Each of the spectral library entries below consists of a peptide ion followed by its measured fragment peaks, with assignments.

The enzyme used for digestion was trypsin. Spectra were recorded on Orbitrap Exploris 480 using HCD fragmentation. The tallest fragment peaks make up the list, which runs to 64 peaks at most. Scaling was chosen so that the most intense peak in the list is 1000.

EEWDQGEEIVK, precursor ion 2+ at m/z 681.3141
159.092[1000] <imm. W> / 129.102[766] <y1-H2O> / 147.113[742] <y1> /
175.119[608] / 136.076[607] / 260.197[465] /
1251.553[406] / 917.459[329] <y8> / 674.377[305] <y6> /
418.246[292] / 231.097[279] <a2> / 130.086[273] <y1-NH3> /
247.145[231] / 120.081[227] / 394.213[223] /
785.399[203] <y7-NH3> / 1103.547[202] <y9> / 802.429[195] <y7> /
1250.533[194] / 649.379[194] / 228.994[178] /
246.181[173] <y2> / 422.099[172] / 204.134[168] /
664.384[160] / 338.185[159] / 918.474[159] /
803.450[156] / 201.125[152] / 259.094[148] <b2> /
1252.579[143] / 271.178[139] / 241.083[135] <b2-H2O> /
285.088[134] / 261.162[127] / 302.116[123] /
130.066[123] / 158.093[118] / 187.146[116] /
427.162[112] <b3-H2O> / 195.077[111] / 488.314[109] <y4> /
480.249[109] / 543.764[105] <y9-NH3^2> / 228.961[104] /
173.129[104] / 170.061[96] / 187.088[92] /
316.116[91] <GEE internal> / 223.107[86] / 233.166[83] /
359.267[82] <y3> / 690.342[80] / 304.164[80] /
193.098[77] / 364.153[76] / 215.139[74] /
279.082[73] / 265.119[72] / 213.087[70] /
823.392[69] / 293.114[69] / 185.166[69] /
523.236[69]
Certainty: 0.99

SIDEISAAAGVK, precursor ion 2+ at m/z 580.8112
173.129[1000] <a2> / 960.494[472] <y10> / 603.325[300] /
185.165[242] / 201.123[200] <b2> / 754.421[194] /
409.713[192] / 213.160[174] / 818.419[155] /
129.102[144] <y1-H2O> / 845.457[137] / 716.435[137] <y8> /
136.076[113] / 245.073[112] / 417.220[112] /
316.150[111] <b3> / 283.111[110] / 175.119[102] /
200.139[91] / 219.113[88] / 574.331[80] /
374.239[73] <y4> / 461.246[70] / 445.277[70] <y5> /
604.302[67] / 1202.592[67] / 215.139[66] <EI-CO internal> /
516.315[65] <y6> / 147.113[65] <y1> / 358.168[64] /
445.193[63] <b4> / 1073.551[62] / 303.208[60] /
243.134[58] <EI internal> / 883.463[57] / 226.119[54] /
311.105[51] / 377.714[48] / 731.399[48] /
360.199[47] / 947.460[46] / 228.134[42] <AGV internal> /
601.799[41] / 128.107[41] / 721.365[41] /
356.126[38] / 943.450[37] / 217.080[37] /
340.157[37] / 423.222[36] / 278.114[34] /
229.117[32] <ID internal> / 942.481[32] <y10-H2O> / 183.113[32] <b2-H2O> /
427.182[31] <b4-H2O> / 715.337[30] / 323.133[30] /
860.485[29] / 480.726[28] / 593.289[28] /
658.333[27] / 657.367[27] / 159.092[27] /
425.149[27]
Certainty: 0.99

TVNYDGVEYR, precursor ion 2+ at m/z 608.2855
173.128[1000] <a2> / 1015.447[626] <y8> / 623.314[339] <y5> /
738.341[269] <y6> / 201.123[244] <b2> / 901.405[214] <y7> /
338.183[132] <y2> / 998.421[113] <y8-NH3> / 250.118[111] <NY-CO internal> /
315.166[82] <b3> / 175.119[61] <y1> / 136.076[55] <imm. Y> /
911.391[52] / 129.102[51] <GV-CO internal> / 467.225[45] <y3> /
128.106[43] / 278.113[32] <NY internal> / 1026.414[30] /
214.118[28] <VN internal> / 228.995[27] / 228.962[23] /
1125.483[20] / 321.155[19] <y2-NH3> / 850.439[18] /
233.091[17] / 155.117[15] / 566.294[14] <y4> /
393.143[14] <NYD internal> / 997.432[14] <y8-H2O> / 1017.488[13] /
349.197[12] / 623.182[12] / 494.250[11] /
987.499[11] / 157.097[11] <GV internal> / 980.426[11] /
146.061[11] / 432.187[11] / 721.325[11]
Certainty: 0.99